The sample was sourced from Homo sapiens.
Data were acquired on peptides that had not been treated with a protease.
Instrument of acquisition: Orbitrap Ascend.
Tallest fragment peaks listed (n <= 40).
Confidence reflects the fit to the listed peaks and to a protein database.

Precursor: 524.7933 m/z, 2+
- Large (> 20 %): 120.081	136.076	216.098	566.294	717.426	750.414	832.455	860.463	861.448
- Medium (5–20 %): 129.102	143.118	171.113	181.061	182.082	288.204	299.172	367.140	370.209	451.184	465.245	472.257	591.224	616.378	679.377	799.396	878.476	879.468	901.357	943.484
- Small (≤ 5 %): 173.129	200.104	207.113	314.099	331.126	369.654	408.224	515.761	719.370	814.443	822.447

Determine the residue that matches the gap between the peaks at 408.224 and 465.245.
The residue mass of glycine (G) is 57.021, which matches the gap of 57.021.

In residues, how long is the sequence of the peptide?
The peptide has 10 residues.

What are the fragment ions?
860.463 y8-H2O
750.414 y7
566.294 y5
861.448 y8-NH3
120.081 immonium F
878.476 y8
143.118 a2
679.377 y6
465.245 y4
129.102 y1-H2O
370.209 b4
171.113 b2
299.172 b3
408.224 y3
200.104 int. QA

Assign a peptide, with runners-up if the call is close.
AVQAITGNFK
Conf.: 0.99
Other candidates: nothing close

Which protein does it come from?
Nuclear pore complex protein Nup155 (NUP155, O75694), residues 1372 to 1381.

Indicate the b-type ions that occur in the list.
b2, b3 and b4.